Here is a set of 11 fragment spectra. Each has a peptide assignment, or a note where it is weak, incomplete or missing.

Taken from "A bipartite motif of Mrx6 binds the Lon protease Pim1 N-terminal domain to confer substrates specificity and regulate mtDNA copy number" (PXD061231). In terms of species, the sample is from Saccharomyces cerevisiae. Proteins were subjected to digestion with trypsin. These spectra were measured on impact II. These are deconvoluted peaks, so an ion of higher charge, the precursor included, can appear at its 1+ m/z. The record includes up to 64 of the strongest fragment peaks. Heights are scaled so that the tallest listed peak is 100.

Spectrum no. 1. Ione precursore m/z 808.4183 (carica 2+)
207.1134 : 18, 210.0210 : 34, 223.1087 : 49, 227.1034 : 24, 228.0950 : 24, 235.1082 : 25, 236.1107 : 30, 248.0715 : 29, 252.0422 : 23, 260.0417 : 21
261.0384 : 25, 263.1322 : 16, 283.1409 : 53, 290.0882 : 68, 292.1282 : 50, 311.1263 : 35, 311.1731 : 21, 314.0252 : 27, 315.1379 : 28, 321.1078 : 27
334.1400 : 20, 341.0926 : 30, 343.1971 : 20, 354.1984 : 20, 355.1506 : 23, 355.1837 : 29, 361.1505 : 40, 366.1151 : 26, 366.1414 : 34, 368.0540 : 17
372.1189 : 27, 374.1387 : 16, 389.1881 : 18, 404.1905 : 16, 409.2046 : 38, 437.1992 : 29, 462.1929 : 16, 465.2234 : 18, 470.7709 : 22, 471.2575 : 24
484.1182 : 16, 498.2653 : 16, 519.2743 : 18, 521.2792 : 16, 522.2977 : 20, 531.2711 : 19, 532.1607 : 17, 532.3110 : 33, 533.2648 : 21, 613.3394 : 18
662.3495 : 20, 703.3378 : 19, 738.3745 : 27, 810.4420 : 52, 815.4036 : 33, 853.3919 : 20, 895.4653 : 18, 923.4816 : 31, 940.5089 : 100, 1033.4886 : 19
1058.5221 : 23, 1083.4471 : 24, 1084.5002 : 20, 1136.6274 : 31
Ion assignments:
a2: 207.11
b2: 235.11
b3: 292.13
b4-H2O: 361.15
b5-H2O: 462.19
y5: 532.31
y9-NH3: 923.48
y9: 940.51
y11: 1136.63
Top hit: SFGSTPVPPDVIASNK
How sure: 90%
Precursor neutral mass: 1614.822 Da

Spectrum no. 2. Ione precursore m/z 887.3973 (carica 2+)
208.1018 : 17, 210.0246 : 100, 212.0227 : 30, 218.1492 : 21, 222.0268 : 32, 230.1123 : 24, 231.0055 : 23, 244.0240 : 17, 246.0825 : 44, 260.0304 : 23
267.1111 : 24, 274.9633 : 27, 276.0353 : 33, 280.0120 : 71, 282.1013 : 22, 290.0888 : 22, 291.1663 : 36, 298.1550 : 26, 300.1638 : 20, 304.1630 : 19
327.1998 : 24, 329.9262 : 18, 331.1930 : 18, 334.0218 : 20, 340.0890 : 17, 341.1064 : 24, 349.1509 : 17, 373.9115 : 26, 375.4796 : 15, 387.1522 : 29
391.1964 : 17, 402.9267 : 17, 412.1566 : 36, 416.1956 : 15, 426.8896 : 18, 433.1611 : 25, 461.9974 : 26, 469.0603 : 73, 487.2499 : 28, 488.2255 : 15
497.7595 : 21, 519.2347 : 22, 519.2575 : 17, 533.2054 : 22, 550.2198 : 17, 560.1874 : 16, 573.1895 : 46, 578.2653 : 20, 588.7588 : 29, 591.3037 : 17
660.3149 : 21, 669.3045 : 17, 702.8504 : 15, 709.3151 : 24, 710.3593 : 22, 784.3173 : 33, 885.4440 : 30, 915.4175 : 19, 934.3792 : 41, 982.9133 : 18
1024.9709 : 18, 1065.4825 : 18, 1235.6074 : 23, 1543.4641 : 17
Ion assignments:
b4: 433.16
b6: 709.32
y8-H2O: 934.38
b9: 1065.48
Top hit: ETDSYLLQDMNTTDK
How sure: 60%
Precursor neutral mass: 1772.780 Da

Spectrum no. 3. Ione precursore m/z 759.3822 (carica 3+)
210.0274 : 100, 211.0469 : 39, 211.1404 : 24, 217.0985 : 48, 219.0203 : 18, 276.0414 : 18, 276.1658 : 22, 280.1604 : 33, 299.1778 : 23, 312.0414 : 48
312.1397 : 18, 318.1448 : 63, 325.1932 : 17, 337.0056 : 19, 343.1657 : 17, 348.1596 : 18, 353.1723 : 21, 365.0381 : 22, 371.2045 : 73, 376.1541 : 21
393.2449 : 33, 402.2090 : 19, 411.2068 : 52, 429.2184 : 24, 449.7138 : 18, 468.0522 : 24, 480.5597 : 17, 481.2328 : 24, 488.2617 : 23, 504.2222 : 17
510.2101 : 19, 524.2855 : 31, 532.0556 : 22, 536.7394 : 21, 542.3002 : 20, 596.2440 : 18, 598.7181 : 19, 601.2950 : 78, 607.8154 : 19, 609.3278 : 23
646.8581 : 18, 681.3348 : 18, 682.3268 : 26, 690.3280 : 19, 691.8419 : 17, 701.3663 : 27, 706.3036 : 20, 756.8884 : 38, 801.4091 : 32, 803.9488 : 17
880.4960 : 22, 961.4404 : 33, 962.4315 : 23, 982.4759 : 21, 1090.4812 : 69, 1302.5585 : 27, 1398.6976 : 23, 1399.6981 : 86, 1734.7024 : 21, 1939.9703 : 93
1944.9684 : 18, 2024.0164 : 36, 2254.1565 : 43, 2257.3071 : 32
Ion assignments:
b2-H2O: 217.10
b3-H2O: 318.14
y3: 371.20
int(PLMS): 429.22
y9-H2O(2+): 536.74
int(PLMSI): 542.30
y5: 601.30
y12-NH3(2+): 691.84
y13(2+): 756.89
y7: 801.41
y8: 961.44
y9: 1090.48
y12: 1399.70
y18-H2O: 2024.02
Top hit: FSTPLMSIPLVEC[Carbamidomethyl]TVTEHSK
How sure: 90%
Precursor neutral mass: 2275.125 Da

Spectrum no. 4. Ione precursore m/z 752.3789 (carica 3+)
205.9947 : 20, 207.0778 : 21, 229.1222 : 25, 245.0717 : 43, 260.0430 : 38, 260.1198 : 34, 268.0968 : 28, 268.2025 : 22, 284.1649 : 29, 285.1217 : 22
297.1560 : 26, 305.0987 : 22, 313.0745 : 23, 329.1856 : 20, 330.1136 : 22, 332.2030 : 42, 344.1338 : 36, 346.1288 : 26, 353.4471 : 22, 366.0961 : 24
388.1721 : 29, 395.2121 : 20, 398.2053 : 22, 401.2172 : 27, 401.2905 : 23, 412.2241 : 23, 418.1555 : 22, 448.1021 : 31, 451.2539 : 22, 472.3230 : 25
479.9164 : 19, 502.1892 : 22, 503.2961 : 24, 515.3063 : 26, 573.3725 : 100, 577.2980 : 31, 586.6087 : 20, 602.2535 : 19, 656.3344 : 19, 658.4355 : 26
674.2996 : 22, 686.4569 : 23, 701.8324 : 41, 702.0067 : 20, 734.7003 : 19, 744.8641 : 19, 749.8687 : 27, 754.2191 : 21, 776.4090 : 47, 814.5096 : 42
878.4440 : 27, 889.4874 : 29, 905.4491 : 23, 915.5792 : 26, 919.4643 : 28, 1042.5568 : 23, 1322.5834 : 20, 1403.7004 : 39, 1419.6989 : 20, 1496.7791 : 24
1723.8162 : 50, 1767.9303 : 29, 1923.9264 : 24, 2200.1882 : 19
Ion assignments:
b4-H2O: 401.22
y7: 776.41
y8: 889.49
y15: 1723.82
y17: 1923.93
Top hit: ALFSIIGSEM[Oxidation]DWIDDKLASK
How sure: 60%
Precursor neutral mass: 2254.115 Da

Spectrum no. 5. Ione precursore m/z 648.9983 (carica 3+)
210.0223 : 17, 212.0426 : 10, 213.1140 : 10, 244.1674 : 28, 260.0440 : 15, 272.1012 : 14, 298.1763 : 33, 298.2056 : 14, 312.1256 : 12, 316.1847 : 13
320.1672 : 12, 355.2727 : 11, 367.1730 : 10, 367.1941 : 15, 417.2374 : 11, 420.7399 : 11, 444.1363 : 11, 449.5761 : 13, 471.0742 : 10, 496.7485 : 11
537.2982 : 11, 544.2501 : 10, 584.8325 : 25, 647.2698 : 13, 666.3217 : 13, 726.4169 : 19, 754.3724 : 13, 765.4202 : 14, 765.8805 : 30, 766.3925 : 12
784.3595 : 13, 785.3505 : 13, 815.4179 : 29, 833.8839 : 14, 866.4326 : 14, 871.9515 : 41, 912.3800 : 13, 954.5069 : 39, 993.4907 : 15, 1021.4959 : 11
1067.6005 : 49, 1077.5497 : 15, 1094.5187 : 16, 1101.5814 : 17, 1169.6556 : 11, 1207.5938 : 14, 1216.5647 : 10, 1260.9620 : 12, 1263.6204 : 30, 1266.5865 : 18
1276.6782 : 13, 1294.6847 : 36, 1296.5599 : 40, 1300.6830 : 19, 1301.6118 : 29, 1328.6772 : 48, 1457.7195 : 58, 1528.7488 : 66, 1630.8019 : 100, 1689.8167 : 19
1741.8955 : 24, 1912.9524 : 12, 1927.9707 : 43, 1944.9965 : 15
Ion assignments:
b3-H2O: 298.18
b3: 316.18
b4: 417.24
y10(2+): 584.83
y14(2+): 815.42
y15(2+): 871.95
y9: 1067.60
y11: 1328.68
y12: 1457.72
y13: 1528.75
prec: 1945.00
Top hit: TTLTAEC[Carbamidomethyl]TPPSLNDIRR
How sure: 90%
Precursor neutral mass: 1943.973 Da

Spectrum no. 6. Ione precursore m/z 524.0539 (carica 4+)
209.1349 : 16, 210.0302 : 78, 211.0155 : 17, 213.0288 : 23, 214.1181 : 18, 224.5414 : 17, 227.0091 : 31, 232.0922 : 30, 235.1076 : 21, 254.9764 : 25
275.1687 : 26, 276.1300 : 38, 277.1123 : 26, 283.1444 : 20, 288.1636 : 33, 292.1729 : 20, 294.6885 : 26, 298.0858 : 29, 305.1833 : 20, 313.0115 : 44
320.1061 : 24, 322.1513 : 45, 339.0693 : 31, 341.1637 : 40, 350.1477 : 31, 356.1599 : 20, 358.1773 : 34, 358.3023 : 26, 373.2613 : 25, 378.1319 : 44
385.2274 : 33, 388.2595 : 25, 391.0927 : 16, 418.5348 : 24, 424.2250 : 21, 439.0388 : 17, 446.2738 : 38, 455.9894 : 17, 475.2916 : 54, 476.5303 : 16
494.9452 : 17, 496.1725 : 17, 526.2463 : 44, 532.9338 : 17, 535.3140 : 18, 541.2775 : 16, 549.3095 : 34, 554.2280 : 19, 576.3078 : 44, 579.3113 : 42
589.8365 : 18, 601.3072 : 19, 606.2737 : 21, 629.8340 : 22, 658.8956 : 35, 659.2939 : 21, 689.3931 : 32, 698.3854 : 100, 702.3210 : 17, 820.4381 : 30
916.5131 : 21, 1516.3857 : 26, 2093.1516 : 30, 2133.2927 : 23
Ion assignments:
y6(2+): 294.69
y3: 305.18
b4: 446.27
y5: 475.29
Top hit: AVKFPAPILHGLC[Carbamidomethyl]TLGISAK
How sure: 60%
Precursor neutral mass: 2092.186 Da

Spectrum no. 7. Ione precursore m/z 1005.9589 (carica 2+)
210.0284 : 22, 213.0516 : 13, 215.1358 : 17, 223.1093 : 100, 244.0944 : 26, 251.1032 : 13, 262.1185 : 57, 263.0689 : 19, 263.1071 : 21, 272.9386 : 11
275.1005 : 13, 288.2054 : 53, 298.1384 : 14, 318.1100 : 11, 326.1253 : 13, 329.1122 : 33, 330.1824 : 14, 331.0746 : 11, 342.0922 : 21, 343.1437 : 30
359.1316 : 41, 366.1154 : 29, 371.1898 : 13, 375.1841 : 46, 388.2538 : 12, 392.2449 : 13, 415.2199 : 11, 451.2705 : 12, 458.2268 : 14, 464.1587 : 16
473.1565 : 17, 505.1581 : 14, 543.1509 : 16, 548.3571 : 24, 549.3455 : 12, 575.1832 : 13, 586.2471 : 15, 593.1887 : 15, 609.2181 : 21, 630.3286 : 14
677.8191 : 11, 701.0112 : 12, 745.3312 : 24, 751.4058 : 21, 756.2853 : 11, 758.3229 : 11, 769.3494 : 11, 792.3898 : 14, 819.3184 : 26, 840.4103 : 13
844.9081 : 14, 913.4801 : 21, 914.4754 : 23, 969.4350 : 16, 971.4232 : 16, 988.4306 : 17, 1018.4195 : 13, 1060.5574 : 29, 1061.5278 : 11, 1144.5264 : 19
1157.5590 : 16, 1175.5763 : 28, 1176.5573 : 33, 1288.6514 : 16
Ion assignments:
a2: 223.11
b2: 251.10
y2: 288.21
y4: 548.36
b5: 609.22
b7-NH3: 819.32
y7: 913.48
y7 isotope: 914.48
y8: 1060.56
y9-H2O: 1157.56
y9: 1175.58
y10: 1288.65
Top hit: SYDNENLDFYSDFILR
How sure: 99%
Precursor neutral mass: 2009.903 Da

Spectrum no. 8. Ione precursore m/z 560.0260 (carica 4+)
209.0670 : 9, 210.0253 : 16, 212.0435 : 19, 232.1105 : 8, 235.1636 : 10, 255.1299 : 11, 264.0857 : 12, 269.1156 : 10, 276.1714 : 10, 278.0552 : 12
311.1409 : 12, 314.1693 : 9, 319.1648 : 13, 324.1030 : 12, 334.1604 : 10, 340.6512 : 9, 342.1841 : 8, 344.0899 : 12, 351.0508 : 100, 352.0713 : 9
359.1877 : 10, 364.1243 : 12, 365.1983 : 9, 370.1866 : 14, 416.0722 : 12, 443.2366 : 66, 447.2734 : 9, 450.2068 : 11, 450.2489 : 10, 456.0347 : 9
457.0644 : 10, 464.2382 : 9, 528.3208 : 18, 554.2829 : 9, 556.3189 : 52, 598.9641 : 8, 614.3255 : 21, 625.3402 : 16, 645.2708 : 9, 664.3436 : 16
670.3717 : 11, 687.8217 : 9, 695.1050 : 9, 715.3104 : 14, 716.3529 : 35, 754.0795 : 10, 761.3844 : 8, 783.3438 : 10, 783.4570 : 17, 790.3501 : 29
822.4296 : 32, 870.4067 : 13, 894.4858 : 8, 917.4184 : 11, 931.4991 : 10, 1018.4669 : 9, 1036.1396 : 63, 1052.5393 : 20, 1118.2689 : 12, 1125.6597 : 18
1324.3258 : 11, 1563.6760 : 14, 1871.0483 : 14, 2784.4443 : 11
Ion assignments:
b3: 342.18
b4: 443.24
y11(3+): 464.24
b5: 556.32
y14(3+): 598.96
y10(2+): 614.33
y5: 670.37
b6: 716.35
y12(2+): 761.38
y6: 783.46
y7-NH3: 894.49
Top hit: RANTLC[Carbamidomethyl]MYC[Carbamidomethyl]VGQISHIWK
How sure: 90%
Precursor neutral mass: 2236.075 Da

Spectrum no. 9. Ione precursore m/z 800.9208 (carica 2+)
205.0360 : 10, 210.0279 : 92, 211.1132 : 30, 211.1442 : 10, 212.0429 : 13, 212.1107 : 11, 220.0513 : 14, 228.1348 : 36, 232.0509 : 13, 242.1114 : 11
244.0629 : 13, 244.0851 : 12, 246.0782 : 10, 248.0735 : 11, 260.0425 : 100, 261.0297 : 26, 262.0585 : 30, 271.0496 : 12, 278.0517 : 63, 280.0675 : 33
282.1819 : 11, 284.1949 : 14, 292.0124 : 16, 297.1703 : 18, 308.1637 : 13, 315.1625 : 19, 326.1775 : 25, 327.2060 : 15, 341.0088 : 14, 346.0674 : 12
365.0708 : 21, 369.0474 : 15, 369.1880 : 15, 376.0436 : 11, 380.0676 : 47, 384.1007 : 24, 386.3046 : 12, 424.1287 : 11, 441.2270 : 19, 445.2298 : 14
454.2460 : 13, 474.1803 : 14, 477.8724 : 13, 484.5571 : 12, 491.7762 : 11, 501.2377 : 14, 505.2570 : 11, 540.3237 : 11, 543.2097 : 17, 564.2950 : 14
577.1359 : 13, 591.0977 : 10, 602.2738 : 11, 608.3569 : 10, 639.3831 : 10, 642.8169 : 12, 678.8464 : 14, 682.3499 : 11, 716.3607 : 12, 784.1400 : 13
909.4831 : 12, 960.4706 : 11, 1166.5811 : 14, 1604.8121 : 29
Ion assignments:
b2: 228.13
b3: 327.21
b5: 540.32
y12-NH3(2+): 678.85
y8: 960.47
Top hit: LNVNVTPELC[Carbamidomethyl]NSIK
How sure: 90%
Precursor neutral mass: 1599.827 Da

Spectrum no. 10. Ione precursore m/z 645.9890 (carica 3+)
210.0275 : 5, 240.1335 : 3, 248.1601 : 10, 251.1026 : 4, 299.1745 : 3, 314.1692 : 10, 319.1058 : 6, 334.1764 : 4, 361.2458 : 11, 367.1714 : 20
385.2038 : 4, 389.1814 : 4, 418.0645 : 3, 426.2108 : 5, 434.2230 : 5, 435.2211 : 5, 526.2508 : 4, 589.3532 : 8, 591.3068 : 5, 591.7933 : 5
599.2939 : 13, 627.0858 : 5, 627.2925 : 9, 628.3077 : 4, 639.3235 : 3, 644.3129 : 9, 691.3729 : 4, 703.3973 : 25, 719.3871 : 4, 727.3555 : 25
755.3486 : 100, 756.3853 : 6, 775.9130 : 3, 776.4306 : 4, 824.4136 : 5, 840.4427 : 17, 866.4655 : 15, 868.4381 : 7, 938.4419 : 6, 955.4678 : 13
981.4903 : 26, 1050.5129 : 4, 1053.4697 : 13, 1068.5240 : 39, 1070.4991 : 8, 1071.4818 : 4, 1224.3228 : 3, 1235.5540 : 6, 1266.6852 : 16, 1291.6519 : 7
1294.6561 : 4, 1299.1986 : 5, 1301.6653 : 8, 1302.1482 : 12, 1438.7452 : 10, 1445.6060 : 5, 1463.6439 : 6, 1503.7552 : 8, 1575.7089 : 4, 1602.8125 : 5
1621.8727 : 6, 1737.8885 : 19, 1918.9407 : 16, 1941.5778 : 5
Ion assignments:
y2: 248.16
y3: 361.25
b3: 367.17
int(PYQ): 389.18
b7-NH3(2+): 426.21
y9-NH3(2+): 526.25
y5: 589.35
y10(2+): 591.31
a5: 599.29
b5: 627.29
y6: 703.40
a6: 727.36
b6: 755.35
a7: 840.44
y7: 866.47
b7: 868.44
b8-NH3: 938.44
b8: 955.47
y8: 981.49
y9-H2O: 1050.51
b9-NH3: 1053.47
y9: 1068.52
b9: 1070.50
y11-H2O: 1291.65
b12-NH3: 1445.61
b13: 1575.71
Top hit: TQHPYQLSDYNDLITK
How sure: 99%
Precursor neutral mass: 1934.945 Da

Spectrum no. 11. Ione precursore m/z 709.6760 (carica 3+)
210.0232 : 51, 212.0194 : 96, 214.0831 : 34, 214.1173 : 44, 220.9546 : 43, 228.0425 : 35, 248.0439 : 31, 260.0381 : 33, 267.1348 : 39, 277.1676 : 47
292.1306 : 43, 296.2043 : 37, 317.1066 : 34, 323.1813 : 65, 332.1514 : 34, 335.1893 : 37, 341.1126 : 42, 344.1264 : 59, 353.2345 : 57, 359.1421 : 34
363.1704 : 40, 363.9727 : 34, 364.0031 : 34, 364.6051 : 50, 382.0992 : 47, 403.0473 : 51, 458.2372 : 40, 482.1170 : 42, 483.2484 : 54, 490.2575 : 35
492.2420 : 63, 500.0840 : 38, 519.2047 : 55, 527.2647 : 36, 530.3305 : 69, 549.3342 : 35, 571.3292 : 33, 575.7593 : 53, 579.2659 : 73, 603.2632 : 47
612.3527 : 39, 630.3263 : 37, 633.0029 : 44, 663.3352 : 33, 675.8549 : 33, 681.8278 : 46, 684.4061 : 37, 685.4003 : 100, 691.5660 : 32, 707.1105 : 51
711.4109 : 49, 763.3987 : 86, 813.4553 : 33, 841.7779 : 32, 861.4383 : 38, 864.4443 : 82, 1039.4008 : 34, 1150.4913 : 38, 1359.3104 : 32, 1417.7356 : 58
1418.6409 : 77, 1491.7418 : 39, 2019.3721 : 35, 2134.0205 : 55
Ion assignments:
y4: 492.24
b8(2+): 519.20
y5: 579.27
y7: 763.40
y8: 864.44
b9: 1150.49
Top hit: MFDHDVEYLITALSSETR
How sure: 90%
Precursor neutral mass: 2126.006 Da